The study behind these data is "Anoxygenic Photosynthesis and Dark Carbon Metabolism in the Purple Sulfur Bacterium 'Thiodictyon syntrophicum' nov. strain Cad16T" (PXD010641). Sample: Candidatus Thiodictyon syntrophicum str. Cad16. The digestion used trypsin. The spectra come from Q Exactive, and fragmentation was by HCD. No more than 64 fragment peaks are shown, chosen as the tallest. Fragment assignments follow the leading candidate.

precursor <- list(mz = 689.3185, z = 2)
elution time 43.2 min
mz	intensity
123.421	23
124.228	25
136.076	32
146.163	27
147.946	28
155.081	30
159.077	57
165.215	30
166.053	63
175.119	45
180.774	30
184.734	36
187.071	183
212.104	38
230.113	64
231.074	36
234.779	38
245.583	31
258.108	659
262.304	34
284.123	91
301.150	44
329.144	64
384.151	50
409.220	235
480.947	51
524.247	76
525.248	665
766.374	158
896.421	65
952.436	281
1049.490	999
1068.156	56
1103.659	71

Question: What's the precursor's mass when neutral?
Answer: From (m/z − 1.00728) × 2 we get 1376.622 Da.

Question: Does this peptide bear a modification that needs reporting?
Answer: None to report.

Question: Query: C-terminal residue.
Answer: R = arginine.

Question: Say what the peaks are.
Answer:
175.119 → y1 +R
409.220 → y3 +AY
524.247 → y4 +D
766.374 → y6 +LE
952.436 → y8 +GE
1049.490 → y9 +P
525.248 → y9++
187.071 → b2 +AD
258.108 → b3 +A
329.144 → b4 +A
159.077 → a2
230.113 → a3
301.150 → a4
155.081 → int PG
284.123 → int PGE
136.076 → imm Y

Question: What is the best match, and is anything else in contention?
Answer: ADAAPGELEDAYR (near certain)

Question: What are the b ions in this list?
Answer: b2, b3 and b4.

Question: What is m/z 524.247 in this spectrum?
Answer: What appears at m/z 524.247 is y4, namely the last 4 residues (DAYR), charge 1+.